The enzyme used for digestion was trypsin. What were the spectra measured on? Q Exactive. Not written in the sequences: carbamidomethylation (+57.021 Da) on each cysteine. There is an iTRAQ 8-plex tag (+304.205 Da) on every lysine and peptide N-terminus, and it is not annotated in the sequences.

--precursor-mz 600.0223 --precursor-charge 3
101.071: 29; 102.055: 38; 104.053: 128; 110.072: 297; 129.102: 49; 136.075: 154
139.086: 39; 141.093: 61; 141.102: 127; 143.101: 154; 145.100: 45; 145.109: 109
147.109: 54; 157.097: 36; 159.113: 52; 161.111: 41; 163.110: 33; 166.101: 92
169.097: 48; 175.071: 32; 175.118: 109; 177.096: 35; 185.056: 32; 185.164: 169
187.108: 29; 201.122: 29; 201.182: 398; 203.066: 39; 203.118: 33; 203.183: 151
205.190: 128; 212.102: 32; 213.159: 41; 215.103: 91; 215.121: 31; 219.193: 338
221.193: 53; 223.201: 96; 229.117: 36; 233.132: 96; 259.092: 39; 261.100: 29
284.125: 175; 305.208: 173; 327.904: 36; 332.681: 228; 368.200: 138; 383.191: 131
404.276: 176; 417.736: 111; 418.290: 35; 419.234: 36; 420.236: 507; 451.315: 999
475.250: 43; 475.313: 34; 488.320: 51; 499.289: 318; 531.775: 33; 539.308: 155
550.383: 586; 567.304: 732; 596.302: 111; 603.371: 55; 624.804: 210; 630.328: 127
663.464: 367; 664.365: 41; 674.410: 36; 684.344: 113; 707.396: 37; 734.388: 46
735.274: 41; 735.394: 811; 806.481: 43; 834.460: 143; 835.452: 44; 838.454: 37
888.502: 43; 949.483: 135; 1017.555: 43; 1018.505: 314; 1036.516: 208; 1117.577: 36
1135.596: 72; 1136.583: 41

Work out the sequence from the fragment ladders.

The precursor, m/z 600.0223 with charge state 3+, has neutral mass 1797.045 Da.

The y-ion series, read from the C-terminus, with a start of 19.018 (water plus a proton):
y1 451.315: +432.297 = K(+304.21)
y2 550.383: +99.068 = V
y3 663.464: +113.081 = L/I
Whole peptide (MH+) minus the last y ion: 1134.59 = a gap of unknown composition

b ions: N-terminus first, starting mass one proton (1.007):
b1 420.236: +419.229 = D with the terminal +304.21
b2 567.304: +147.068 = F
b4 735.394: +168.090 = a gap that fits A + P (order open)
b5 834.460: +99.066 = V
b6 949.483: +115.023 = D
b7 1036.516: +87.033 = S

Across the two ladders, b 1036.516 to the complement of y 663.464: 99.08 = V

The steps fix DF{168.090}VDSVLVK, where a mass stands for residues that they leave open. Any L could be I.

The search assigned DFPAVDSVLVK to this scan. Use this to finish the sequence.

Gap 168.090 -> PA (168.090)
The peptide's calculated mass is 1797.050 Da.

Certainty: 99%
Assignments: PA-CO internal = 141.102 | SV-CO internal = 159.113 | PA internal = 169.097 | DS-CO internal = 175.071 | DS-H2O internal = 185.056 | VL-CO internal = 185.164 | SV internal = 187.108 | DS internal = 203.066 | VL internal = 213.159 | VD internal = 215.103 | whole tag = 305.208 | PAVD internal = 383.191 | b1 = 420.236 | y1 = 451.315 | a2 = 539.308 | y2 = 550.383 | b2 = 567.304 | y3 = 663.464 | a4 = 707.396 | b4 = 735.394 | b5 = 834.460 | b6 = 949.483 | b7-H2O = 1018.505 | b7 = 1036.516 | b8-H2O = 1117.577